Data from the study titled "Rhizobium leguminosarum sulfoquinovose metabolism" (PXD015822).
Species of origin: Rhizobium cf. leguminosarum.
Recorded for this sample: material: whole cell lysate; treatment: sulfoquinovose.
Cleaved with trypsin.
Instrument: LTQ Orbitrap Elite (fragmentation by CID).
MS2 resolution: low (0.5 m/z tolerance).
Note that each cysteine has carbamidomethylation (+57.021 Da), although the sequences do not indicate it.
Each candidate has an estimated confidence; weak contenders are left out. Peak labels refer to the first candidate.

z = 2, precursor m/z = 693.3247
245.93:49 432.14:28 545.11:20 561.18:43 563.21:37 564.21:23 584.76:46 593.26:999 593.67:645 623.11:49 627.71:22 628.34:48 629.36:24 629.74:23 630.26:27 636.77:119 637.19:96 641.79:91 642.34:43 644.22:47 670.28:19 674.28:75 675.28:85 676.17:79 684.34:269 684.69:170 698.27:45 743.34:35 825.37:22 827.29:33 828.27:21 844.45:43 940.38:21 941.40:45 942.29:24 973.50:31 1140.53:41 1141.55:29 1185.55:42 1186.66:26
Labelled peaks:
432.14	y4+
561.18	y5+
698.27	y6+
827.29	y7+
941.40	y8+
1185.55	y10+
593.26	y10++
636.77	y11++
825.37	b7+
1140.53	b10+
670.28	b6-H2O+
684.34	prec-H2O++
828.27	y7+ isotope
942.29	y8+ isotope
1141.55	b10+ isotope
1186.66	y10+ isotope
Putative peptide: ISPFNEHEGEAR
Certainty: very strong, 99%
Not ruled out: none found
Chemical formula: C59H88N18O21; Error: -1.7 ppm; Intensity explained: 50%; Bonds covered: 8 of 11; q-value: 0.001; Measured neutral mass: 1384.635 Da; Residues whose order the peaks leave open: P3-F4, G9-E10, A11-R12